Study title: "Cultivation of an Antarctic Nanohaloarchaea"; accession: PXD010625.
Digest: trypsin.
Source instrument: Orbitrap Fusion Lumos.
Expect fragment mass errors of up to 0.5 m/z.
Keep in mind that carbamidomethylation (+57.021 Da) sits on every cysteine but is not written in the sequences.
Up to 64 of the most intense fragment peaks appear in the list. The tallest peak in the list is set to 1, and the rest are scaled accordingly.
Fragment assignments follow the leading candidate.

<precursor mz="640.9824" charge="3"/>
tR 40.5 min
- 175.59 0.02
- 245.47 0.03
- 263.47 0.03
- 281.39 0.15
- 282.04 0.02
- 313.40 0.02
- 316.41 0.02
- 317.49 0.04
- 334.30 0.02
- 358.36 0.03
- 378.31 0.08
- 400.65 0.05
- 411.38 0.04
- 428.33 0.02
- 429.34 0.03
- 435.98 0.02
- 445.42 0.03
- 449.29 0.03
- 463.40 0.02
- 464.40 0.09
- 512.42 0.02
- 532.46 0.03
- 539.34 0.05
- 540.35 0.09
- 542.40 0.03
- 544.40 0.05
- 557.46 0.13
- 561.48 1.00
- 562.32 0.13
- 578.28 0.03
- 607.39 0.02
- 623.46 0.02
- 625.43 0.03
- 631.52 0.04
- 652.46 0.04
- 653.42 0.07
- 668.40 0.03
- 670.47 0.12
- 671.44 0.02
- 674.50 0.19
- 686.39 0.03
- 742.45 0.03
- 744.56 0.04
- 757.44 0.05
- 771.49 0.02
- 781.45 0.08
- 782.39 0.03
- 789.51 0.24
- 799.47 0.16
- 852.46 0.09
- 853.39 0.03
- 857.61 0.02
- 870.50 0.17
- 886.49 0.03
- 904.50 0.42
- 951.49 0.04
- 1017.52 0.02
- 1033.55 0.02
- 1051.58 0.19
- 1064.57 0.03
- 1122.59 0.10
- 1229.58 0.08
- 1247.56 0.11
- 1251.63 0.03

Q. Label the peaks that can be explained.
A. {"281.39": "y5(2+)", "313.40": "b3", "428.33": "b4", "435.98": "b8(2+)", "464.40": "y4", "539.34": "b5-18", "540.35": "b5-17", "544.40": "y5-17", "557.46": "b5", "561.48": "y5", "562.32": "y5+i", "652.46": "b6-18", "653.42": "b6-17", "670.47": "b6", "671.44": "b6+i", "674.50": "y6", "781.45": "b7-18", "789.51": "y7", "799.47": "b7", "852.46": "b8-18 or y15-18(2+)", "870.50": "b8", "886.49": "y8-18", "904.50": "y8", "1017.52": "b9", "1051.58": "y9", "1122.59": "y10", "1229.58": "b11-18", "1247.56": "b11", "1251.63": "y11"}

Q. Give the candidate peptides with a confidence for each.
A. QALDEIEAFDDLPFAAR
Certainty: confident

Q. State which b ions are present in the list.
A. b3, b4, b5, b6, b7, b8, b9 and b11.

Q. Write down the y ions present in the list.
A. y4, y5, y6, y7, y8, y9, y10 and y11.

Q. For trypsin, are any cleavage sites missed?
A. No missed cleavages.